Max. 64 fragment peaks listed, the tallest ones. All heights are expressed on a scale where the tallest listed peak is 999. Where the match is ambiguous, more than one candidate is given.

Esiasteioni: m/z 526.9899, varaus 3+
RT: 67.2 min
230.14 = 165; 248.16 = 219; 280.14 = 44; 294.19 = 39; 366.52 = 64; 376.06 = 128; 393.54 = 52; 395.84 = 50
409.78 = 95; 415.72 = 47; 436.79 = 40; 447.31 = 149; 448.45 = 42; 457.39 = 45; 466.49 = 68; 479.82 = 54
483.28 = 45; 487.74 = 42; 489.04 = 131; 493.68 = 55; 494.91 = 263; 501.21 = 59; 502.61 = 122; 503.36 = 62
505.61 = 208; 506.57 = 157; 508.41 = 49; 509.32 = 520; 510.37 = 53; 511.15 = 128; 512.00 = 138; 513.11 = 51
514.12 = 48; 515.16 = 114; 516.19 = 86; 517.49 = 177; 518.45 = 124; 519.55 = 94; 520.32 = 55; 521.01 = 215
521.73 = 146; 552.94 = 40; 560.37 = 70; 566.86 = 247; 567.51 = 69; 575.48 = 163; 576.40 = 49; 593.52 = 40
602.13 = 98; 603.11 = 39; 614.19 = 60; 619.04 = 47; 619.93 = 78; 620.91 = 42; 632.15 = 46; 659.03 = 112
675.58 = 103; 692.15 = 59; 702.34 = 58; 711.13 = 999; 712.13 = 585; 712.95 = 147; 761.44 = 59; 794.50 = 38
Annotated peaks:
y1: 376.06
b4++: 409.78
y2: 447.31
y2 M+1: 448.45
p-H2O+++: 521.01
b6++: 566.86
y3: 575.48
y3 M+1: 576.40
y4: 761.44
Call: [TMT6plex]-K[TMT6plex]GSSWQAK[TMT6plex], 99%
Theoretical neutral mass: 1577.9498 Da | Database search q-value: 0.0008 | Protein: Lysine-specific demethylase 5A (KDM5A, P29375) | Position in protein: 1199-1206 | Protein's organism: Homo sapiens | Neutral mass: 1577.948 Da | Stretches of unproven order: K1-S4

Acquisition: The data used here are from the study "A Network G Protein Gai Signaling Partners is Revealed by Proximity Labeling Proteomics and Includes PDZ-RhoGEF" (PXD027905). Species of origin: Homo sapiens. Protein digestion was performed with trypsin. Instrument: Orbitrap Fusion (fragmentation by CID). The fragment scans are low resolution (about ±0.5 m/z).